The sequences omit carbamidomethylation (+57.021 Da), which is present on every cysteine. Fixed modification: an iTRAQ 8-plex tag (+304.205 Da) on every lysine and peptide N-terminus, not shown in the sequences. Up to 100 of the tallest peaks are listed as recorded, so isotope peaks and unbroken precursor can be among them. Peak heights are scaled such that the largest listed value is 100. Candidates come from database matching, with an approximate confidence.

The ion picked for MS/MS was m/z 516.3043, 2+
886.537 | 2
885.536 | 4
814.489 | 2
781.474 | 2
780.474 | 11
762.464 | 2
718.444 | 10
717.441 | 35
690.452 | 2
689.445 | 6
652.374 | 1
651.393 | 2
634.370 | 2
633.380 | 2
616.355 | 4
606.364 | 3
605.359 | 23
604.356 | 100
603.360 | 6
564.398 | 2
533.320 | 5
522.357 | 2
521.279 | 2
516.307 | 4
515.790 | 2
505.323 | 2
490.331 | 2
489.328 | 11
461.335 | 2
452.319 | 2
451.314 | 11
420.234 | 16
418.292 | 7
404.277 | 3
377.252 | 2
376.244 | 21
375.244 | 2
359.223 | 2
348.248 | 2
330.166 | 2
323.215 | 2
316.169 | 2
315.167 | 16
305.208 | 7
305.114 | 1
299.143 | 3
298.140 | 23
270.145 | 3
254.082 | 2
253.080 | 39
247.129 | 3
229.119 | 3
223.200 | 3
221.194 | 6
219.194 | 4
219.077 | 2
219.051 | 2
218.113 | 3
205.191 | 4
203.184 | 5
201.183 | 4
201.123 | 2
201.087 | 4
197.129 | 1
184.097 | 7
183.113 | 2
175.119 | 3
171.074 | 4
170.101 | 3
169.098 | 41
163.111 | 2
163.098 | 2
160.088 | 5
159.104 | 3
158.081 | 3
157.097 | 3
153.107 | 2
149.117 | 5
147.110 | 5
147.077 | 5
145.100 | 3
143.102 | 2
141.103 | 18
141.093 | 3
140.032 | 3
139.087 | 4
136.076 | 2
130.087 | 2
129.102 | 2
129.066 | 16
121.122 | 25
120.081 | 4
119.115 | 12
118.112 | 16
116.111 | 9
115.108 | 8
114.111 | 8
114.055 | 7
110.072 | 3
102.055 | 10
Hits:
#1 AIDIPAQ	probable, 95%
Mods: only the fixed ones; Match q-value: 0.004; Neutral mass: 1030.594 Da; Residues whose order the peaks leave open: none
Annotated peaks: 114.111 is reporter ion, 115.108 is reporter ion, 116.111 is reporter ion, 118.112 is reporter ion, 119.115 is reporter ion, 121.122 is reporter ion, 129.066 is y1-H2O, 147.077 is y1, 201.087 is y2-NH3, 218.113 is y2, 298.140 is y3-NH3, 299.143 is y3-NH3 isotope, 315.167 is y3, 316.169 is y3 isotope, 348.248 is a1, 376.244 is b1, 377.252 is b1 isotope, 461.335 is a2, 489.328 is b2, 490.331 is b2 isotope, 516.307 is prec(2+), 604.356 is b3, 605.359 is b3 isotope, 606.364 is b3 2nd isotope, 689.445 is a4, 690.452 is a4 isotope, 717.441 is b4, 718.444 is b4 isotope, 814.489 is b5, 885.536 is b6, 886.537 is b6 isotope

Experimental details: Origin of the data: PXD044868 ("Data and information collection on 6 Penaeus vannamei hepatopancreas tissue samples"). Sample species: Penaeus vannamei. Experimental condition: material: hepatopancreas; treatment: white spot syndrome virus infection; time: 12 h post infection. The enzyme used for digestion was trypsin. Instrument | Q Exactive HF.